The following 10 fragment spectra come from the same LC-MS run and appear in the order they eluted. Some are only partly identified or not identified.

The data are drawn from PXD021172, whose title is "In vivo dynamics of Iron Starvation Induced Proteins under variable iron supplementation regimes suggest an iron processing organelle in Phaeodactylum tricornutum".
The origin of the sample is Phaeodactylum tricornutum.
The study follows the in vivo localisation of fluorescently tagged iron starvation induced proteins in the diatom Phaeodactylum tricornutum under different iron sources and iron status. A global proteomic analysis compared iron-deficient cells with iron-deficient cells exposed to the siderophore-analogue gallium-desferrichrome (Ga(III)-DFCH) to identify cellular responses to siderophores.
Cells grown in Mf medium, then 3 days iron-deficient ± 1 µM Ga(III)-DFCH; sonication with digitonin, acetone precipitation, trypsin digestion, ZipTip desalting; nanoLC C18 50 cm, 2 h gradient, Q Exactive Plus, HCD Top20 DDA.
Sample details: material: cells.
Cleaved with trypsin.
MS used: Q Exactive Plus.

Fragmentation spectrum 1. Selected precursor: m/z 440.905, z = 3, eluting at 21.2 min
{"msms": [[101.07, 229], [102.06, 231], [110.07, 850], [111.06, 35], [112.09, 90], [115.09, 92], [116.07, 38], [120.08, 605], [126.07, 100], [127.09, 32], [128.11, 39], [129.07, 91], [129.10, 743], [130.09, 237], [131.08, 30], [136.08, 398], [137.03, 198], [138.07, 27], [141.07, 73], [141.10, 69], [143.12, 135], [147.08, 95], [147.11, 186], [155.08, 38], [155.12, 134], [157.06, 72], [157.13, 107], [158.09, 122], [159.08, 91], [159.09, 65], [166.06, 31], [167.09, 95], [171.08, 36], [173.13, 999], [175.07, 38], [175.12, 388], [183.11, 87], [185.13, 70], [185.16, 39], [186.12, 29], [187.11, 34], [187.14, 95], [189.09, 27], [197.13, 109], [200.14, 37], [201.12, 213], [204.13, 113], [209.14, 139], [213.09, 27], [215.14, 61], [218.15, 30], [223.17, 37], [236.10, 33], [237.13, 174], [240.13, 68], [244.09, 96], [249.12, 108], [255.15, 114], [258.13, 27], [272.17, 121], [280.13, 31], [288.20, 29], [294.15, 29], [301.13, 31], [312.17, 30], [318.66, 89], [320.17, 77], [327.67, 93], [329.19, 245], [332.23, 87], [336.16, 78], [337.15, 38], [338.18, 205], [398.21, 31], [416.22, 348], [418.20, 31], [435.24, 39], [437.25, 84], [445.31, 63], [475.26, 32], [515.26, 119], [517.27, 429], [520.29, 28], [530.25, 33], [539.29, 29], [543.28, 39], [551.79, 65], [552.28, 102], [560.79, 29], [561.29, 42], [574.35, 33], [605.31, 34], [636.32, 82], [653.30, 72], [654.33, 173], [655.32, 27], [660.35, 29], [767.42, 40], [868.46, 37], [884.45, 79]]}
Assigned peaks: none
Candidates, best first: not identified

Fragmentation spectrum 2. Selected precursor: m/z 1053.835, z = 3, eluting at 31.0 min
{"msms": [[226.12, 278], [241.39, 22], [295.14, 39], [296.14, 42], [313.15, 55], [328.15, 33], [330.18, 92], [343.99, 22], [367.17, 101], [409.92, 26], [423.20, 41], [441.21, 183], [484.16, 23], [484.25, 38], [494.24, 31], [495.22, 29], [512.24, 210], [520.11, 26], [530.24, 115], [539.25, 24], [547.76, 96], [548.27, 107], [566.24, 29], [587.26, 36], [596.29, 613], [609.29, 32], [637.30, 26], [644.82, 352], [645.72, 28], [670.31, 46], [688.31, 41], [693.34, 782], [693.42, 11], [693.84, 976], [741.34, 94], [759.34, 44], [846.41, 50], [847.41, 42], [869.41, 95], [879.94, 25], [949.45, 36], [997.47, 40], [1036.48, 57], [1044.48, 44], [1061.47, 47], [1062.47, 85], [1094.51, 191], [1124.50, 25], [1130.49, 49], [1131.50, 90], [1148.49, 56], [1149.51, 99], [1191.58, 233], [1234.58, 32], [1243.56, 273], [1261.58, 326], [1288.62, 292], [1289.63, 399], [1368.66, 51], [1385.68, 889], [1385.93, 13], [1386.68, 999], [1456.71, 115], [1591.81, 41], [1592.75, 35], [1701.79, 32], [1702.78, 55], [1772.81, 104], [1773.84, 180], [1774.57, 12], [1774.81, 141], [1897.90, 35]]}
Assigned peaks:
226.12 → PQ internal
295.14 → PQS-H2O internal
296.14 → b_3
313.15 → PQS internal
367.17 → b_4
441.21 → PQSQ internal
512.24 → PQSQA internal
530.24 → b_5
539.25 → y_11-NH3²⁺
547.76 → y_11²⁺
548.27 → y_11²⁺ isotope
566.24 → b_12-NH3²⁺
587.26 → b_6
596.29 → y_12²⁺
609.29 → PQSQAP internal
644.82 → y_13²⁺
670.31 → y_6
688.31 → b_7
693.34 → y_14²⁺
693.84 → y_14²⁺ isotope
741.34 → y_7
759.34 → b_8
869.41 → y_9
997.47 → y_10
1061.47 → b_11
1062.47 → b_11 isotope
1094.51 → y_11
1130.49 → b_12-H2O
1131.50 → b_12-H2O isotope
1148.49 → b_12
1191.58 → y_12
1243.56 → b_13-H2O
1261.58 → b_13
1288.62 → y_13
1289.63 → y_13 isotope
1368.66 → y_14-NH3
1385.68 → y_14
1386.68 → y_14 isotope
1456.71 → y_15
1701.79 → b_17
1772.81 → b_18
Candidates, best first:
#1 SAHAYGTASSQSLPQSQAPPPPQGAASSYASR with an M+2 precursor: low
#2 SAHAYGTASSQSLPQSQ[+0.9840]APPPPQGAASSYASR with an M+1 precursor: very low
#3 SAHAYGTASSQSLPQ[+0.9840]SQAPPPPQGAASSYASR with an M+1 precursor: very low

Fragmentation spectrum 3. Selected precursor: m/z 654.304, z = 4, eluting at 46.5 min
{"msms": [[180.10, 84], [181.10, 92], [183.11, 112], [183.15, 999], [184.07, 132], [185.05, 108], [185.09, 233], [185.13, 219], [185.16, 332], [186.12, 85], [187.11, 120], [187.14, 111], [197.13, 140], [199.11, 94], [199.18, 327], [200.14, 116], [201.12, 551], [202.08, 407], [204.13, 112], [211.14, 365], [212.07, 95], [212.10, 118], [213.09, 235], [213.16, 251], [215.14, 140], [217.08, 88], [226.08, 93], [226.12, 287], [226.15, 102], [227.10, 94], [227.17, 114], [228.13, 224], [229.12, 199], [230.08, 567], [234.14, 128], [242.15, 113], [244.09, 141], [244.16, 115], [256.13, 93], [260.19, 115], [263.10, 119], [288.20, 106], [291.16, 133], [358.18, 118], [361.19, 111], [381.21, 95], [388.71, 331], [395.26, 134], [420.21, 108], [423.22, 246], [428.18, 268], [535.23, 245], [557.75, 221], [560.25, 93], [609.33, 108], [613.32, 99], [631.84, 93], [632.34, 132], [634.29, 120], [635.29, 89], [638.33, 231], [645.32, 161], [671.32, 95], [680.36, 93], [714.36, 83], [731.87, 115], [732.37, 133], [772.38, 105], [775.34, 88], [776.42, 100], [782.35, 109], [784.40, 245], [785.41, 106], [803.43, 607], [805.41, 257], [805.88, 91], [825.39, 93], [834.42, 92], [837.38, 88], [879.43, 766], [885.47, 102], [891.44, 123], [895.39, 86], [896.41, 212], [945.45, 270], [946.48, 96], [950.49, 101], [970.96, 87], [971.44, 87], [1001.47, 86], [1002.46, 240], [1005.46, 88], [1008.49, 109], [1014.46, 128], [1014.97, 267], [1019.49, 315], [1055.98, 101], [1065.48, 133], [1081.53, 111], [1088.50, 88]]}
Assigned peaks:
202.08 → a_2
212.07 → b_2-H2O
230.08 → b_2
234.14 → y_2
291.16 → y_3
358.18 → PIM[+15.9949] internal
388.71 → y_7²⁺
420.21 → y_4
535.23 → y_5
645.32 → y_6-H2O
731.87 → y_13²⁺
775.34 → b_20³⁺
776.42 → y_7
805.41 → y_14²⁺
891.44 → y_8
970.96 → y_17²⁺
1001.47 → y_9-H2O
1002.46 → y_9-NH3
1005.46 → y_18-H2O²⁺
1014.46 → y_18²⁺
1019.49 → y_9
Candidates, best first:
#1 GD[+57.0215]PIM[+15.9949]SDSEFDSLKQDLKDEGSK: low
#2 [+57.0215]-GDPIM[+15.9949]SDSEFDSLKQDLKDEGSK: very low

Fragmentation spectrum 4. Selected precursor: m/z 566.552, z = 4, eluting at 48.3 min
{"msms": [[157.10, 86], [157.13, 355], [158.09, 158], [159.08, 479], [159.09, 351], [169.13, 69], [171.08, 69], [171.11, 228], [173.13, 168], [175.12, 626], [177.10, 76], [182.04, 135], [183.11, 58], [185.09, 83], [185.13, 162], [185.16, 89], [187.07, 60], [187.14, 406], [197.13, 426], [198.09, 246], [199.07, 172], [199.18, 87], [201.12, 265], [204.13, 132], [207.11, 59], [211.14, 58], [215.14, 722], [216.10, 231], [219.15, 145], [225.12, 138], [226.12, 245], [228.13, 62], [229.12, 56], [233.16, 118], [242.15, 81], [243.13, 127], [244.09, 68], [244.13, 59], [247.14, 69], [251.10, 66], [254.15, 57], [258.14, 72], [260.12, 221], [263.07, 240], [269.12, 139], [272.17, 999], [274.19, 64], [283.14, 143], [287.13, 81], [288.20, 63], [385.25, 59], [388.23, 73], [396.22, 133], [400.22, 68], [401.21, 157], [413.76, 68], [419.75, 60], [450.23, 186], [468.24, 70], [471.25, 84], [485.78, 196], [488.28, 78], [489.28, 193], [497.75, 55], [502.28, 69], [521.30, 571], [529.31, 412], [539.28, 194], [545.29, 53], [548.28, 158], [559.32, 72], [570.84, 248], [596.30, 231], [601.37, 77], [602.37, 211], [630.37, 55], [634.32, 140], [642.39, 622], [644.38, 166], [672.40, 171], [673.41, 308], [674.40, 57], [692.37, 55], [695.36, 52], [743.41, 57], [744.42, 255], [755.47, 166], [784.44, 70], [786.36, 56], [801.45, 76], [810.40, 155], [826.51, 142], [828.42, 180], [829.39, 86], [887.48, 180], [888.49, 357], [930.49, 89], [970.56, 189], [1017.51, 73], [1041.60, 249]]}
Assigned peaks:
158.09 → y_1-NH3
175.12 → y_1
198.09 → AGS-H2O internal
215.14 → a_2
216.10 → AGS internal
225.12 → b_2-H2O
228.13 → AGV internal
243.13 → b_2
244.09 → DAG internal
272.17 → y_2
287.13 → AGSA internal
401.21 → y_3
413.76 → y_7²⁺
468.24 → b_4-H2O
485.78 → y_9²⁺
521.30 → y_10²⁺
529.31 → y_4
539.28 → b_5-H2O
570.84 → y_11²⁺
596.30 → b_6-H2O
642.39 → y_5
644.38 → y_12²⁺
695.36 → b_7-H2O
755.47 → y_6
810.40 → b_8-H2O
826.51 → y_7
828.42 → b_8
970.56 → y_9
1041.60 → y_10
Candidates, best first:
#1 EIKDAGVDM[+15.9949]FVAGSAILKEPR with an M+1 precursor: high
Formula: C99H164N26O32S
Bonds covered: 13 of 20

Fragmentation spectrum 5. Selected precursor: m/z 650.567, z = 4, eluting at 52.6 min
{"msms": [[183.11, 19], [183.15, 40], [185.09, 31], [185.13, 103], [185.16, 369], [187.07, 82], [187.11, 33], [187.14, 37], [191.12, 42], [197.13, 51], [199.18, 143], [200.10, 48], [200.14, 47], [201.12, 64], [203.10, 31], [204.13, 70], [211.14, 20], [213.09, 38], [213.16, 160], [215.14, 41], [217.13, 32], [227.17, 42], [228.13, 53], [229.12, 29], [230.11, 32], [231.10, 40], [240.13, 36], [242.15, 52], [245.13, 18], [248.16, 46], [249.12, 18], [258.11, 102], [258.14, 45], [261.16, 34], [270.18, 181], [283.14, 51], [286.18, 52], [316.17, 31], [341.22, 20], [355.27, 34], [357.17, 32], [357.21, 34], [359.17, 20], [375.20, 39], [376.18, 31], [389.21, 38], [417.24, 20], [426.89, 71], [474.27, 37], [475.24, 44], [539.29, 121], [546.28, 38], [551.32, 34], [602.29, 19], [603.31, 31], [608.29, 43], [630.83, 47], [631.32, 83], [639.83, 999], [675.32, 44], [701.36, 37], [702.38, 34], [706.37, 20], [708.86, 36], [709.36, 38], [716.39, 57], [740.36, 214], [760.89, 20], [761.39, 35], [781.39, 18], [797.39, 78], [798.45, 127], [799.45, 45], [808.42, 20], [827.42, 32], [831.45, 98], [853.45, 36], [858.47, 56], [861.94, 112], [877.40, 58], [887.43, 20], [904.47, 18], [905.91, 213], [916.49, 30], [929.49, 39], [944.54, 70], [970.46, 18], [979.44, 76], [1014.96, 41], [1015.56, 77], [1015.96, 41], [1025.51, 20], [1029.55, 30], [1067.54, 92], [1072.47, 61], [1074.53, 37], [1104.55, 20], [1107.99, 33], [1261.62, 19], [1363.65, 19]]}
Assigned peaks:
185.09 → DP-CO internal
185.13 → IA internal
185.16 → a_2
187.07 → AD internal
201.12 → LD-CO internal
213.09 → DP internal
213.16 → b_2
229.12 → LD internal
242.15 → GIA internal
258.11 → ADA internal
270.18 → b_3
341.22 → VGIA internal
357.17 → GIAD internal
417.24 → y_3
426.89 → y_11³⁺
539.29 → PRGLD internal
551.32 → b_6-H2O
603.31 → y_5
630.83 → y_11-H2O²⁺
631.32 → y_11-NH3²⁺
639.83 → y_11²⁺
740.36 → y_6
797.39 → y_14²⁺
877.40 → y_15²⁺
905.91 → y_16²⁺
979.44 → y_17²⁺
1014.96 → y_18²⁺
1025.51 → y_9
1072.47 → y_19²⁺
1107.99 → y_20²⁺
1261.62 → y_11-NH3
Candidates, best first:
#1 IVGIADAFGC[+57.0215]AEDPRGLDHGELER with an M+2 precursor: high
Formula: C110H173N33O38S
Bonds covered: 14 of 23

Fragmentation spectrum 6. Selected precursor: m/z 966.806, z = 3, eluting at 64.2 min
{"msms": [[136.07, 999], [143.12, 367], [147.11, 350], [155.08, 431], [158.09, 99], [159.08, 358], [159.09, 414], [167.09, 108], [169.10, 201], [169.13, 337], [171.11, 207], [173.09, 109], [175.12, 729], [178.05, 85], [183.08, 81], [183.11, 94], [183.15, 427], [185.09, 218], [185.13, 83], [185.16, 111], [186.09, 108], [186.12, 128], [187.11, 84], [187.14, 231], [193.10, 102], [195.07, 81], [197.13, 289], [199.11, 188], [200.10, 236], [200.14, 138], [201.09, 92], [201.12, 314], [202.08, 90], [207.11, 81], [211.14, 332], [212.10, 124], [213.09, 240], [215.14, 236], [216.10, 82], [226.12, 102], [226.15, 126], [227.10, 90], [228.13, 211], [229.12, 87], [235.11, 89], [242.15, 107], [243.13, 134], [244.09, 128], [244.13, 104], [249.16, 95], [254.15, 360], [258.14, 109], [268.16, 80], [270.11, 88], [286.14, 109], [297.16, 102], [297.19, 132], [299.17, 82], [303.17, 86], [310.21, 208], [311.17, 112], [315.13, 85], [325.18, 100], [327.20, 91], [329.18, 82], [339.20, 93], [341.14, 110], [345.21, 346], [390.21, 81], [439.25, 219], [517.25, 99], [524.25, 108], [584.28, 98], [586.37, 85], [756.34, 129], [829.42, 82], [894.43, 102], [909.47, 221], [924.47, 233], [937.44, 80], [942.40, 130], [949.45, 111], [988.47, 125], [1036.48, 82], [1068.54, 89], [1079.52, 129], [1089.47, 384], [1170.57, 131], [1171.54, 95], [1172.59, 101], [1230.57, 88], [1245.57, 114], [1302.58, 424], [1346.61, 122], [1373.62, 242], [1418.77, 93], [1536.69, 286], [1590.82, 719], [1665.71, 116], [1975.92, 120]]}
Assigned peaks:
136.07 → Imm-Y
155.08 → b_2
158.09 → y_1-NH3
175.12 → y_1
186.09 → AGG internal
226.12 → AAT-H2O internal
226.15 → a_3
242.15 → VAA internal
244.13 → AAT internal
254.15 → b_3
268.16 → PVA internal
297.19 → a_4
299.17 → INA internal
303.17 → y_2
310.21 → PIV internal
311.17 → TIN-H2O internal
315.13 → NAE internal
325.18 → b_4
329.18 → TIN internal
339.20 → PVAA internal
390.21 → y_3
439.25 → EPIV internal
584.28 → y_5
756.34 → y_6
924.47 → b_10
942.40 → y_8
1089.47 → y_9
1245.57 → y_11
1302.58 → y_12
1373.62 → y_13
1536.69 → y_14
1665.71 → y_15
Candidates, best first:
#1 GPVAATINAEPIVEYAGGVFGED[+57.0215]GHSQR: very low
#2 GPVAATINAEPIVEYAGGVFGEDGH[+57.0215]SQR: very low

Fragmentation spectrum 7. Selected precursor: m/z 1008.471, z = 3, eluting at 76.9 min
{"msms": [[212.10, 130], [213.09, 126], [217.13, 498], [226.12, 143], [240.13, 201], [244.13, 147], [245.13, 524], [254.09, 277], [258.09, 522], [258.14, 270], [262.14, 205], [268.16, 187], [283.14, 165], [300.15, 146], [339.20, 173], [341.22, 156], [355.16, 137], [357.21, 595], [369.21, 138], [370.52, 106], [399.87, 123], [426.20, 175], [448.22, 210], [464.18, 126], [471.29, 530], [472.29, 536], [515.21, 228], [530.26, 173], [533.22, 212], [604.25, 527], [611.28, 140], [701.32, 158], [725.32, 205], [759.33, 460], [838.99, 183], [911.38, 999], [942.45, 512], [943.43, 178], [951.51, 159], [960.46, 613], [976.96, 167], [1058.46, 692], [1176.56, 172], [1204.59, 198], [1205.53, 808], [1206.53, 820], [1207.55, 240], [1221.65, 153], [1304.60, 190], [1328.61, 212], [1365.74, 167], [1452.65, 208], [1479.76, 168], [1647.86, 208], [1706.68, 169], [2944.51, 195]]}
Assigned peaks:
217.13 → PF-CO internal
240.13 → b_2-H2O
244.13 → y_2-H2O
245.13 → PF internal
258.09 → PC[+57.0215] internal
258.14 → b_2
262.14 → y_2
339.20 → b_3-H2O
357.21 → b_3
448.22 → y_3
530.26 → PFIGD internal
533.22 → PC[+57.0215]FGA internal
604.25 → PC[+57.0215]FGAA internal
611.28 → y_4
701.32 → y_11-H2O²⁺
725.32 → y_5
911.38 → y_7
942.45 → b_9-H2O
943.43 → b_9-NH3
960.46 → b_9
1058.46 → y_8
1204.59 → b_11
1205.53 → y_9
1206.53 → b_22²⁺
1304.60 → y_10
Candidates, best first:
#1 EKVPC[+57.0215]FGAAPFIGDNDVFFGENYWDK with an M+1 precursor: medium
#2 EKVPC[+57.0215]FGAAPFIGDN[+0.9840]DVFFGENYWDK: very low

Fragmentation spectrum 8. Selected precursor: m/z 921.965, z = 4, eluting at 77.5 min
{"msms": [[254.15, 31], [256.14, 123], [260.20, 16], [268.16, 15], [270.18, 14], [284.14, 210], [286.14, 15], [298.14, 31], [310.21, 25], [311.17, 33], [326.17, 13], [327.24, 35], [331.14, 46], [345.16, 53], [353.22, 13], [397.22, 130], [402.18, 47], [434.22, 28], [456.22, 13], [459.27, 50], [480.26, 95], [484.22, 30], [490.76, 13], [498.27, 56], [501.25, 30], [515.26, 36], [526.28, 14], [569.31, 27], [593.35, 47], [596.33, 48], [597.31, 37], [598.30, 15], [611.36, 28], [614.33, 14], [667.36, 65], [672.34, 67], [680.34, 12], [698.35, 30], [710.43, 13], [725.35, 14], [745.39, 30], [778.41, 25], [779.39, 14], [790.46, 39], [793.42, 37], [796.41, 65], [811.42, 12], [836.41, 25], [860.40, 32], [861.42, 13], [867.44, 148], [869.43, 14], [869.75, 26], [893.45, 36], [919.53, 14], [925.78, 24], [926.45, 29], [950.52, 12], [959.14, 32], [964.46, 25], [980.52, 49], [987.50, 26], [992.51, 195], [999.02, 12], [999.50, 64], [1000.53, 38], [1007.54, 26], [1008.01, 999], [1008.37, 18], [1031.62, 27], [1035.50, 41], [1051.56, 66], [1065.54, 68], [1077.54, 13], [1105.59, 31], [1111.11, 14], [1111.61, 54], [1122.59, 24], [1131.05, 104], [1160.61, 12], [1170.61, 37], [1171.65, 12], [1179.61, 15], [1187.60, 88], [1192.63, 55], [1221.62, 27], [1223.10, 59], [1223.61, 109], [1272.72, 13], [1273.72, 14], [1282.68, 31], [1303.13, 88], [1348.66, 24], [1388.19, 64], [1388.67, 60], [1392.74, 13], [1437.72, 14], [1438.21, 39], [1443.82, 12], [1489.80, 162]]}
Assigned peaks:
256.14 → PW-CO internal
270.18 → IVG internal
284.14 → PW internal
298.14 → b_3
331.14 → GLC[+57.0215] internal
345.16 → LC[+57.0215]A internal
397.22 → PWL internal
402.18 → GLC[+57.0215]A internal
434.22 → y_9²⁺
456.22 → a_4
459.27 → y_5
480.26 → PRPE internal
484.22 → b_4
490.76 → y_10²⁺
498.27 → PWLT internal
526.28 → y_11²⁺
569.31 → a_5
596.33 → y_6
597.31 → b_5
611.36 → PWLTI internal
667.36 → y_7
672.34 → y_19³⁺
680.34 → b_6-H2O
698.35 → b_6
710.43 → PWLTIV internal
778.41 → y_8-H2O
793.42 → b_7-H2O
796.41 → y_8
811.42 → b_7
867.44 → y_9
925.78 → y_26³⁺
980.52 → y_10
999.02 → y_19-H2O²⁺
999.50 → y_19-NH3²⁺
1008.01 → y_19²⁺
1051.56 → y_11
1065.54 → y_20²⁺
1131.05 → y_21²⁺
1179.61 → y_12
1187.60 → y_22²⁺
1223.10 → y_23²⁺
1223.61 → y_23²⁺ isotope
1303.13 → y_24²⁺
1388.19 → y_26²⁺
1437.72 → y_27²⁺
Candidates, best first:
#1 GE[+14.0157]PWLTIVGLC[+57.0215]AIMDPPRPEC[+57.0215]VQAIAEAHGAGVR: fairly high
Formula: C161H258N46O47S3
Bonds covered: 20 of 33

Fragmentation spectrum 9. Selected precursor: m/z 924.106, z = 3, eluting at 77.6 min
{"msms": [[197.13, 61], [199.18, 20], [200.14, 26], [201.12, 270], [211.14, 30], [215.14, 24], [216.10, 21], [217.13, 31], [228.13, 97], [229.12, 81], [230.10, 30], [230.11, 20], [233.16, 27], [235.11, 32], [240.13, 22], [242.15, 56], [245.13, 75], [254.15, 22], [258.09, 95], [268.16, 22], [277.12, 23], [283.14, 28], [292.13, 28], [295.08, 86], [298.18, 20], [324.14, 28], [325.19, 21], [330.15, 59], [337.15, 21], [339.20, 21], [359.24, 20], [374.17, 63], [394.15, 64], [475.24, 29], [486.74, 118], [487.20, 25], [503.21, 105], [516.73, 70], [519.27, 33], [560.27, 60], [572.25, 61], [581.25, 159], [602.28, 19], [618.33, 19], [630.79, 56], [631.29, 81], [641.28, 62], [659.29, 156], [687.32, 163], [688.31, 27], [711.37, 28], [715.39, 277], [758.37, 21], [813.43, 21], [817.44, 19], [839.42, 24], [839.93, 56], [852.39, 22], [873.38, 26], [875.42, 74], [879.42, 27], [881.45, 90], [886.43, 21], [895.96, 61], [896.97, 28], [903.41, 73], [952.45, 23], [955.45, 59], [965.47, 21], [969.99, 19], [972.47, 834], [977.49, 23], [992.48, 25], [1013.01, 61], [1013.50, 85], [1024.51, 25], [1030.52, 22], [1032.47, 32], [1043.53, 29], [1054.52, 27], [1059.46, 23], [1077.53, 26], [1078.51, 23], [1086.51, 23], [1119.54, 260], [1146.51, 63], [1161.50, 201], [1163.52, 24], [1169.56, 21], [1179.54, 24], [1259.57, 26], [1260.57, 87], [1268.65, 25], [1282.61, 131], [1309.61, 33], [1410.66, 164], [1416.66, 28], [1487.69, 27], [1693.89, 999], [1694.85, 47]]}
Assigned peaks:
197.13 → PV internal
201.12 → EV-CO internal
217.13 → PF-CO internal
228.13 → VGA internal
229.12 → EV internal
230.10 → PC[+57.0215]-CO internal
235.11 → AY internal
245.13 → PF internal
258.09 → PC[+57.0215] internal
277.12 → FE internal
292.13 → GAY internal
324.14 → b_2
330.15 → b_5²⁺
359.24 → y_3
374.17 → PFE internal
486.74 → y_8²⁺
487.20 → b_3
503.21 → PFEE internal
516.73 → b_8²⁺
519.27 → y_4
560.27 → y_9²⁺
572.25 → b_9-H2O²⁺
581.25 → b_9²⁺
602.28 → PFEEV internal
630.79 → b_10²⁺
631.29 → b_10²⁺ isotope
641.28 → b_5-H2O
659.29 → b_5
715.39 → y_6
875.42 → y_7
903.41 → b_7
955.45 → y_8-NH3
972.47 → y_8
1032.47 → b_8
1119.54 → y_9
1161.50 → b_9
1260.57 → b_10
1282.61 → y_10
1410.66 → y_12
1416.66 → b_12
1487.69 → b_13
Candidates, best first:
#1 WHYTAPFEEVVGAYFPC[+57.0215]PVC[+57.0215]ALR with an M+1 precursor: high
Formula: C130H181N31O33S2
Bonds covered: 16 of 22

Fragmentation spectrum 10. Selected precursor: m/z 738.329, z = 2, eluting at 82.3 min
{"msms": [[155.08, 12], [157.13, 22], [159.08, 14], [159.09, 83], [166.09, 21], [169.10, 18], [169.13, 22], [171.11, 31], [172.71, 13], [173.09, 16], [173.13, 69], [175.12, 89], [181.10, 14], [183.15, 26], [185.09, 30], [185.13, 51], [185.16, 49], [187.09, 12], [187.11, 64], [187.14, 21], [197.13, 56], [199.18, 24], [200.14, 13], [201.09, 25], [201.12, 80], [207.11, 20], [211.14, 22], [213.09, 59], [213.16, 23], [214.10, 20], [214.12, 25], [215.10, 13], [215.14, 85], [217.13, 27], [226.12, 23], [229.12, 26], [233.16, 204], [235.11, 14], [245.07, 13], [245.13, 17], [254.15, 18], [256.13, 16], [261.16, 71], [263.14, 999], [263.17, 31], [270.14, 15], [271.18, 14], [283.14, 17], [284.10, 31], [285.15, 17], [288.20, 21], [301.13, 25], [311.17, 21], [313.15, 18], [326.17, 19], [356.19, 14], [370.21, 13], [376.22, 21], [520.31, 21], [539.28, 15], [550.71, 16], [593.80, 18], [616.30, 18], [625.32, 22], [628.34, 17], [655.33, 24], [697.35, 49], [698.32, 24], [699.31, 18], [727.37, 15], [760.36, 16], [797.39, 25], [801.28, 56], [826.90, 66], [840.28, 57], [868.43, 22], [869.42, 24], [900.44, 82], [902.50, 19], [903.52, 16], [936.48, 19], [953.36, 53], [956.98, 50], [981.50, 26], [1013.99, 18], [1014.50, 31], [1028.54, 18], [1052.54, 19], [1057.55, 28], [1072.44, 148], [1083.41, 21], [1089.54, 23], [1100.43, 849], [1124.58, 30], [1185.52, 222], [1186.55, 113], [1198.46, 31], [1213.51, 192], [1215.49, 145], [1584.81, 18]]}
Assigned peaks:
166.09 → y_1
171.11 → GL internal
183.15 → IP-CO internal
211.14 → IP internal
233.16 → a_2
245.07 → ED internal
245.13 → y_2-H2O
261.16 → b_2
263.14 → y_2
376.22 → y_3
697.35 → y_6
1072.44 → a_9
1083.41 → b_9-NH3
1100.43 → b_9
1185.52 → a_10
1198.46 → y_10-NH3
1213.51 → b_10
1215.49 → y_10
Candidates, best first:
#1 FINC[+57.0215]EDGLEIPF and a sodium ion in place of a proton (+21.982 Da), position not fixed by the fragments: low